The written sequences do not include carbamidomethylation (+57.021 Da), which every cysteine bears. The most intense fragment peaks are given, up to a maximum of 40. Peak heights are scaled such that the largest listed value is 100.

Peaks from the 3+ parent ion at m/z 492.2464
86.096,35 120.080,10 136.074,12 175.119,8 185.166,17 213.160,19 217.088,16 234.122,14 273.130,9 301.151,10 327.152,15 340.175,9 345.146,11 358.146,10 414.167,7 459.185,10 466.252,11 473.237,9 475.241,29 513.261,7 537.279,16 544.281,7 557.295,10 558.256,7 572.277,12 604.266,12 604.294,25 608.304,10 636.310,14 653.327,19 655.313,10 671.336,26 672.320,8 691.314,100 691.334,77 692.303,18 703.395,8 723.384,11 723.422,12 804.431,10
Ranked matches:
* LVTDQNISENWR (prob. 0.99)
PTMs: none
Molecular formula: C63H99N19O22
Intensity explained: 41%
Backbone bonds with an ion: 6 of 11
Organism: Homo sapiens
Stretches of unproven order: L1-V2, T3-Q5, S8-E9, N10-W11
Interpreted peaks:
| m/z | ion |
|---|---|
| 691.314 | y_5+ |
| 86.096 | L/I immonium |
| 475.241 | y_3+ |
| 671.336 | b_6+ |
| 653.327 | b_6-H2O+ |
| 213.160 | b_2+ |
| 185.166 | a_2+ |
| 459.185 | int. TDQN |
| 557.295 | b_5+ |
| 672.320 | y_11-H2O++ |
| 175.119 | y_1+ |

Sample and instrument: Source species: Homo sapiens. Recorded for this sample: strain: induced pluripotent stem cell line 606A1, passage 46; material: cell lysate. Digestion protease: trypsin. What were the spectra measured on? TripleTOF 5600.